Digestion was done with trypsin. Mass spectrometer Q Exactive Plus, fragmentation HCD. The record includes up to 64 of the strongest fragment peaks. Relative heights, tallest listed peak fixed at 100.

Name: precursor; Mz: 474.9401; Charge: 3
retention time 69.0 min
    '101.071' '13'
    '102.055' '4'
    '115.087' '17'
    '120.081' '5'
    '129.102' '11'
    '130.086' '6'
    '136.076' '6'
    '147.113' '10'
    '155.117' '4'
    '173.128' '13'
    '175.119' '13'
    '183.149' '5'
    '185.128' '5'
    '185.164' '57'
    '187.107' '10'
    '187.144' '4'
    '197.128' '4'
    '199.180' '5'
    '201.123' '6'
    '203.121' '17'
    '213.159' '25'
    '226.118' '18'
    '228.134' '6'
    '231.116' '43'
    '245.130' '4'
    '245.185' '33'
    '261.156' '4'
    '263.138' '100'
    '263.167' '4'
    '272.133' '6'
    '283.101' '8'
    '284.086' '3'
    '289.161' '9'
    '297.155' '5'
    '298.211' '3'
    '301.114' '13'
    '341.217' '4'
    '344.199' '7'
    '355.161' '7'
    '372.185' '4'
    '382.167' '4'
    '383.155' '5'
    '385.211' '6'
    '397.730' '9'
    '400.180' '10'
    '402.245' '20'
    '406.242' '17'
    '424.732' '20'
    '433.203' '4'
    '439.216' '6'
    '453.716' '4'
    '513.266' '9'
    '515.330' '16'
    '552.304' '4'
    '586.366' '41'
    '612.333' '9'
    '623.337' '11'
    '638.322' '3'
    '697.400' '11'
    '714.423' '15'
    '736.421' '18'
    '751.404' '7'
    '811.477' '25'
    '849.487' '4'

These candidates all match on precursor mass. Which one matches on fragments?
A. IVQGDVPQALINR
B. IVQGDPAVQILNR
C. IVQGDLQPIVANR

Which one? A, IVQGDVPQALINR.

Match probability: 99%
Ions assigned: imm Q (101.071), y_1 (175.119), a_2 (185.164), b_2 (213.159), y_2-NH3 (272.133), y_2 (289.161), internal PQA (297.155), internal ALI (298.211), internal QGD (301.114), b_3 (341.217), y_7-NH3++ (397.730), internal VQGD (400.180), y_3 (402.245), y_7++ (406.242), b_5 (513.266), y_4 (515.330), y_5 (586.366), b_6 (612.333), y_6-NH3 (697.400), y_6 (714.423), y_7 (811.477)